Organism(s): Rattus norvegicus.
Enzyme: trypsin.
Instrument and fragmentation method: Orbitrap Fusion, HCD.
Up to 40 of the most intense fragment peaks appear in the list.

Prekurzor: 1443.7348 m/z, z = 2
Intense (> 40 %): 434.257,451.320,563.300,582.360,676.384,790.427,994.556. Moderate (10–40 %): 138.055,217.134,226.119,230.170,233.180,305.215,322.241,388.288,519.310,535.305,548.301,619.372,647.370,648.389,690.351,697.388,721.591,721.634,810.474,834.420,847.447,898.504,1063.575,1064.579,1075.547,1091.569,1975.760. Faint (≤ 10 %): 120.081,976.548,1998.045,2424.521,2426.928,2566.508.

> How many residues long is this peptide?
It has 20 residues.

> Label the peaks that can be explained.
| m/z | ion |
|---|---|
| 451.320 | y1 +K[TMTpro] |
| 582.360 | y2 +M |
| 697.388 | y3 +D |
| 810.474 | y4 +L |
| 994.556 | y6 +PS |
| 434.257 | b1 +[TMTpro]-E |
| 563.300 | b2 +E |
| 676.384 | b3 +L |
| 790.427 | b4 +N |
| 847.447 | b5 +G |
| 1091.569 | b7 +PF |
| 976.548 | y6-H2O |
| 535.305 | a2 |
| 648.389 | a3 |
| 1063.575 | a7 |
| 120.081 | immonium F |
| 305.215 | intact tag |
| 1064.579 | a7 isotope |

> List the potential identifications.
[TMTpro]-EELNGPFLNQTETDPSLDMK[TMTpro] (secure, 99%)

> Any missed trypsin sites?
The peptide contains none.

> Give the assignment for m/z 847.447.
The ion b5 accounts for m/z 847.447: the first 5 residues (EELNG), charge 1+.

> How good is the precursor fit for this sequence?
Theoretical m/z 1443.7380; mass error -2.2 ppm.